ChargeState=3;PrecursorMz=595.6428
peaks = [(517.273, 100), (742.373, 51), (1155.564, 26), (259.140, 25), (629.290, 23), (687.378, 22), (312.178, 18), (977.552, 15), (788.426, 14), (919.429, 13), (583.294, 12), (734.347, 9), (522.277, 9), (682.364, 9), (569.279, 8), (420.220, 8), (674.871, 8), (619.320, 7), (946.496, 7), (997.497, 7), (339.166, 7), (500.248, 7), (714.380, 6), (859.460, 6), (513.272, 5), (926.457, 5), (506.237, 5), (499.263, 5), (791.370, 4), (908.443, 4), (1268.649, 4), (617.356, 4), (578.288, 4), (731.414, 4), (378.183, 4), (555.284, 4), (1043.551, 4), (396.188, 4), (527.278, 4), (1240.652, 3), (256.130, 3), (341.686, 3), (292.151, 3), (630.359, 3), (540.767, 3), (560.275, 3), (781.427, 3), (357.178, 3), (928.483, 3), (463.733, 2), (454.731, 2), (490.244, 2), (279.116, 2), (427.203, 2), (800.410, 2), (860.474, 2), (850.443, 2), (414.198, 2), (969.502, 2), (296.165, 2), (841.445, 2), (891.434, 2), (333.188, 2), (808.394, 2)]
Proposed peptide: IRDDEIPSATGIPSSAR
Confidence: confident
Elemental formula: C74H125N23O28; Theoretical neutral mass: 1783.9064 Da; Precursor error: +0.1 ppm; Share of listed intensity explained: 71%; Bonds covered: 11 of 16; Observed mass: 1783.907 Da; Specificity: one end was not made by the enzyme; Order not fixed by the main ion series: I1-D4, S15-R17
Peak labels: 256.130 (int. PSA), 259.140 (y5(2+)), 333.188 (y3), 357.178 (int. PSAT), 414.198 (int. PSATG), 420.220 (y4), 454.731 (b8-18(2+)), 463.733 (b8(2+)), 490.244 (b9-18(2+)), 499.263 (y5-18), 500.248 (b4), 513.272 (y11-18(2+)), 517.273 (y5), 522.277 (y11(2+)), 540.767 (b10-18(2+)), 569.279 (b11-18(2+)), 578.288 (b11(2+)), 629.290 (b5), 630.359 (y6), 687.378 (y7), 714.380 (a6), 742.373 (b6), 788.426 (y8), 841.445 (y9-18), 859.460 (y9), 908.443 (b8-18), 926.457 (b8), 928.483 (y10-18), 946.496 (y10), 969.502 (a9), 997.497 (b9), 1043.551 (y11), 1155.564 (b11), 1240.652 (a12), 1268.649 (b12)

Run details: The material is from Myxococcus xanthus DK 1622. enzyme=trypsin. Instrument: Orbitrap Exploris 480; fragmentation: HCD.